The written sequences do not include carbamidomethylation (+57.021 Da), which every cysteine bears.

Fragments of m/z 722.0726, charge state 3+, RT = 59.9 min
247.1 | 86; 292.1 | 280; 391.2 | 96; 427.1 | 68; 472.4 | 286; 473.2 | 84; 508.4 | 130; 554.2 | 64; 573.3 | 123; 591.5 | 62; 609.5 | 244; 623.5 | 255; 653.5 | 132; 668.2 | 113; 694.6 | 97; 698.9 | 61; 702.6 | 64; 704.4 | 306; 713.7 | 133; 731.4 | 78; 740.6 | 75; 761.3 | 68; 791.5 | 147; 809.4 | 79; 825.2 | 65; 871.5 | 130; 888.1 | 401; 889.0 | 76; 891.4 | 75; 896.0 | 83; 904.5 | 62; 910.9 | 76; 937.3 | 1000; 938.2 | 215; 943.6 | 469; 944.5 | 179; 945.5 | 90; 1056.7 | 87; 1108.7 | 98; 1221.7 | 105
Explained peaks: y_6 at 731.4; y_8 at 943.6; y_9 at 1056.7; y_16^2 at 937.3; b_2 at 292.1; b_3 at 391.2; b_4 at 554.2; b_9 at 1108.7; b_10 at 1221.7; b_15^2 at 896.0; y_8 M+1 at 944.5
Candidate: YKVYNIEVVLPDKIDSLR, near certain
PTMs: none | Chemical formula: C100H162N24O29 | Mass error: +0.9 ppm | Neutral mass: 2163.196 Da

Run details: The origin of the sample is Cutibacterium granulosum DSM 20700. Protease for the digest: trypsin. These are CID spectra acquired on Orbitrap Fusion Lumos. Fragment m/z values are accurate only to about 0.5.